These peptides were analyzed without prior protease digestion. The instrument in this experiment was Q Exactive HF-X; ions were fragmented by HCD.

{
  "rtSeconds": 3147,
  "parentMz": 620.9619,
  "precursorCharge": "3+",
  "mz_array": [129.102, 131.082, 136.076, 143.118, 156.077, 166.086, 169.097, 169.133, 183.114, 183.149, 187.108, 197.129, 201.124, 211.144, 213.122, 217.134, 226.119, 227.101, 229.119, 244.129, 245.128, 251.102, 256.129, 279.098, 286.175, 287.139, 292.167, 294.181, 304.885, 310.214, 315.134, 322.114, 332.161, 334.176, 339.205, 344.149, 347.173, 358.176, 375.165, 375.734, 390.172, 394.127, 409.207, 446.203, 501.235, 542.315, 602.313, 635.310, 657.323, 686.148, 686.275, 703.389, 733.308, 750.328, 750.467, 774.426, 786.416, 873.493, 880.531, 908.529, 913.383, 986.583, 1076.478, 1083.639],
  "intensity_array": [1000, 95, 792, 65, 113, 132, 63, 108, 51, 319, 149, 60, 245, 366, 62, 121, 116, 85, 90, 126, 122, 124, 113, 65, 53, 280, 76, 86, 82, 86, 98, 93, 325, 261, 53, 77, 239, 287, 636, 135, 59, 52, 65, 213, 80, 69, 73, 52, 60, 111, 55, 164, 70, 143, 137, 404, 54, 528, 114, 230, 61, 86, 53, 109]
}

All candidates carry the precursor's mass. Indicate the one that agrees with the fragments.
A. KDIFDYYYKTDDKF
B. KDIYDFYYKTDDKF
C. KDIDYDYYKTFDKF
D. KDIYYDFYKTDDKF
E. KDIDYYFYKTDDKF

Option C, KDIDYDYYKTFDKF. b and y ions matched: 4 for A, 5 for B, 8 for C, 4 for D and 5 for E.

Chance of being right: 99%
Peak annotations:
136.08,imm(Y)
166.09,y1
226.12,b2-H2O
227.10,b2-NH3
244.13,b2
294.18,y2
339.21,b3-H2O
409.21,y3
635.31,b5
657.32,y5
733.31,b6-NH3
750.33,b6
913.38,b7